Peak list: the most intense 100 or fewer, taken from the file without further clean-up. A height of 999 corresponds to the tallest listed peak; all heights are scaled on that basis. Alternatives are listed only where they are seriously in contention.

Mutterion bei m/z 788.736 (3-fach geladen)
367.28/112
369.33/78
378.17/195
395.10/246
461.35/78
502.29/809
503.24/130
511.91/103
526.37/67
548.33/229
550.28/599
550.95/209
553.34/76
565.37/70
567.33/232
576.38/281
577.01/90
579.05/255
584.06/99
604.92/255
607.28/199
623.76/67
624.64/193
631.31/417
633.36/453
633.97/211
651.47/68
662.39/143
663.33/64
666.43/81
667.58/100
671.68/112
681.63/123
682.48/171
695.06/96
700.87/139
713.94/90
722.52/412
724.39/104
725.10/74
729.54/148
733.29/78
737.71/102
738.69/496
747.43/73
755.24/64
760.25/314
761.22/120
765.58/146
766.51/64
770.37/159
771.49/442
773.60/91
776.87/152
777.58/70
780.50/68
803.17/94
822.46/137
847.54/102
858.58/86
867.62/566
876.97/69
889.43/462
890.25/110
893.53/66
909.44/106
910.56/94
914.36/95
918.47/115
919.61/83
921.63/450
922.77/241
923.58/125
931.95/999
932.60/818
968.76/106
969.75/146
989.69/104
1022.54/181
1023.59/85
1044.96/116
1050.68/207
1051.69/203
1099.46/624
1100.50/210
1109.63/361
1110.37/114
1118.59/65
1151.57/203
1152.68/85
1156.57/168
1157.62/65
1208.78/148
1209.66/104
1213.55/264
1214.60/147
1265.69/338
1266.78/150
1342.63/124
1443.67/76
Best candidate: VLRPAEVGVTEGGPIEEEPEEK (prob. 0.99)
Modified residues: none | Molecular formula: C102H166N26O38 | Calculated mass: 2363.1856 Da | Matched intensity: 62% | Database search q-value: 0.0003 | Source protein: GrpE protein homolog (Os08g0338700, B9G0F2) | Residues: 285-306 | Organism: Oryza sativa | Precursor neutral mass: 2363.186 Da
Ions assigned:
b3: 369.33
b9^2: 461.35
y4: 502.29
y4 iso1: 503.24
b10^2: 511.91
y9^2: 550.28
b11^2: 576.38
b12^2: 604.92
y11^2: 607.28
y5: 631.31
b13^2: 633.36
b6: 666.43
y13^2: 722.52
b15-H2O^2: 729.54
b15^2: 738.69
b7-H2O: 747.43
y6: 760.25
y6 iso1: 761.22
b7: 765.58
b7 iso1: 766.51
b16^2: 803.17
b8: 822.46
b17-H2O^2: 858.58
b17^2: 867.62
y7: 889.43
y7 iso1: 890.25
a9: 893.53
y17^2: 914.36
b9: 921.63
b9 iso1: 922.77
b18^2: 931.95
b10: 1022.54
b10 iso1: 1023.59
b20^2: 1044.96
y9: 1099.46
y9 iso1: 1100.50
b21^2: 1109.63
b11: 1151.57
b11 iso1: 1152.68
y10: 1156.57
y10 iso1: 1157.62
b12: 1208.78
b12 iso1: 1209.66
y11: 1213.55
y11 iso1: 1214.60
b13: 1265.69
b13 iso1: 1266.78
y12: 1342.63
y13: 1443.67

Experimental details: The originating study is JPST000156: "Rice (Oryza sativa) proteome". The sample derives from Oryza sativa. Recorded for this sample: material: undifferentiated cultured cells; extract: tryptic digest. The peptides result from digestion with trypsin. Spectrometer: LTQ Orbitrap. The fragment scans are low resolution (about ±0.5 m/z).